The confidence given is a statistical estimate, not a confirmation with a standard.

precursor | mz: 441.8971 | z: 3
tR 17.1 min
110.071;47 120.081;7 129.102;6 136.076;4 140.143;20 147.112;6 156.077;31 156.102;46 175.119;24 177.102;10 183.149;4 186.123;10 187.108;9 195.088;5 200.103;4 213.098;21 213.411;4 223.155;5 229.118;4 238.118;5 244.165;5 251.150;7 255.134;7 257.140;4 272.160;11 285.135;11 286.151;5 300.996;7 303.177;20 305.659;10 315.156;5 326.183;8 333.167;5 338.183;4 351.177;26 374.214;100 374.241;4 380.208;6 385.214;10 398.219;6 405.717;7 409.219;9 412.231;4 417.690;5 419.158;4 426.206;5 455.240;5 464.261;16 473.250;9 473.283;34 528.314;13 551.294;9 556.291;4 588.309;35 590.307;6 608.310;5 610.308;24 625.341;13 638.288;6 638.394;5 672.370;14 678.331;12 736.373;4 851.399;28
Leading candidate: NVHISGQDVAQR
Assignment confidence: 99%
Chemical formula: C54H90N20O19
Calculated monoisotopic mass: 1322.6691 Da
Precursor error: +0.3 ppm
Explained intensity: 50%
Neutral mass: 1322.669 Da
Cleavage: one end was not made by the enzyme
Order not shown by the fragments: N1-H3
Ions assigned: imm(H) (110.07) | y1 (175.12) | a2 (186.12) | int AQ (200.10) | int HI-CO (223.16) | int HI (251.15) | y2-NH3 (286.15) | y2 (303.18) | b3-H2O (333.17) | int HIS (338.18) | b3 (351.18) | y3 (374.21) | b8-NH3 2+ (417.69) | b8 2+ (426.21) | b4 (464.26) | y4 (473.28) | b5 (551.29) | y5 (588.31) | b6-H2O (590.31) | b6 (608.31) | b7 (736.37) | b8 (851.40)

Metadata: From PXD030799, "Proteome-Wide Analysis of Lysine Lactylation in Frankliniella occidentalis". Biological source: Frankliniella sp. BIOUG14947-G11. Experimental condition: material: whole insect; extract: anti-lactyllysine immunoaffinity enrichment. Digestion enzyme: trypsin. Acquisition: HCD on Q Exactive HF.